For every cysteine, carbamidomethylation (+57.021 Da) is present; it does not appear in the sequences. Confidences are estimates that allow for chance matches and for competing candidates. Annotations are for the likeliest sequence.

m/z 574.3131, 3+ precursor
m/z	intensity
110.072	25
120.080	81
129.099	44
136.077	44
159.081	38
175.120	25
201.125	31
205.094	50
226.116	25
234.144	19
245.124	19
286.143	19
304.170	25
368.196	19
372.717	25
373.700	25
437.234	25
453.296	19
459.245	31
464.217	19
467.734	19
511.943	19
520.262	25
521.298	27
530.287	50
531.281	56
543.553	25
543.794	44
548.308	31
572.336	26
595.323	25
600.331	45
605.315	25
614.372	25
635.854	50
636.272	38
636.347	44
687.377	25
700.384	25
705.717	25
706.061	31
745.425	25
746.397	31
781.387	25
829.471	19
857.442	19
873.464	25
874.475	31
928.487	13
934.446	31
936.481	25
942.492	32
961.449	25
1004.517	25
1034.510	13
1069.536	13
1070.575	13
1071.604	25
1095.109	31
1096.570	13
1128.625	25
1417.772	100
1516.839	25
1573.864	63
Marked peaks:
234.144,y2
572.336,y6
829.471,y8
1128.625,y11
600.331,y12++
635.854,y13++
1417.772,y14
1516.839,y15
1573.864,y16
205.094,b2
304.170,b3
700.384,y14-H2O++
120.080,F immonium
Interpretation: FGVFAADAIEKAPGLSK, confident
PTMs: none; Calculated mass: 1719.9196 Da; Bonds covered: 9 of 16; Precursor neutral mass: 1719.917 Da

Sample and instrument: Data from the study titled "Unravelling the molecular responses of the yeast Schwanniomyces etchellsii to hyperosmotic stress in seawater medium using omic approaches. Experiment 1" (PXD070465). Cleaved with trypsin. The peptides were measured on TripleTOF 6600+.